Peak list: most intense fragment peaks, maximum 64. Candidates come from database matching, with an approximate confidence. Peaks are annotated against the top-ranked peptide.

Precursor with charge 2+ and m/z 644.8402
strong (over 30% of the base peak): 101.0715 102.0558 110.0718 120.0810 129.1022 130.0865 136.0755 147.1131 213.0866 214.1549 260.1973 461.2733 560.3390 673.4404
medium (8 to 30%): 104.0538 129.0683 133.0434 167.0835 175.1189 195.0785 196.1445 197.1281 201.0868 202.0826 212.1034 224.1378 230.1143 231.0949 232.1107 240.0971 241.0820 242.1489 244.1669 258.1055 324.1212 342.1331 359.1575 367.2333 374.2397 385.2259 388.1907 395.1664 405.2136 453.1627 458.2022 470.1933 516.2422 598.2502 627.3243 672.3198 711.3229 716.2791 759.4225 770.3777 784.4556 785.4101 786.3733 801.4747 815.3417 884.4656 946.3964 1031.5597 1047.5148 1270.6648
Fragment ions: a1 = 101.0715, immonium E = 102.0558, y1-H2O = 129.1022, y1-NH3 = 130.0865, y1 = 147.1131, a2 = 230.1143, b2-H2O = 240.0971, b2-NH3 = 241.0820, b2 = 258.1055, y2 = 260.1973, b3-NH3 = 342.1331, b3 = 359.1575, y3 = 374.2397, y4 = 461.2733, b4-H2O = 470.1933, y5 = 560.3390, b5-H2O = 598.2502, b6-H2O = 711.3229, y7-NH3 = 784.4556, y7 = 801.4747, y9 = 1031.5597
Top candidate: QETEQLVSNLK
ID confidence: 99%
Could also be: none
Calculated monoisotopic mass: 1287.6670 Da | Error: -0.9 ppm | Bond coverage: 8 of 10 | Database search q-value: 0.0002 | Protein match: Unconventional myosin-Va (Myo5a, Q9QYF3) | Location: 1018-1028

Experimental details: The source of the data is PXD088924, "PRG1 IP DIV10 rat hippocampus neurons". Sample organism: Rattus norvegicus. The sample: material: primary hippocampal neurons, immunoprecipitate; time: 10 days in vitro. Protein digestion was performed with trypsin. Mass spectrometer used: Q Exactive HF-X. Peaks come from MaxQuant's processed lists, in which most multiply charged fragments are given as 1+.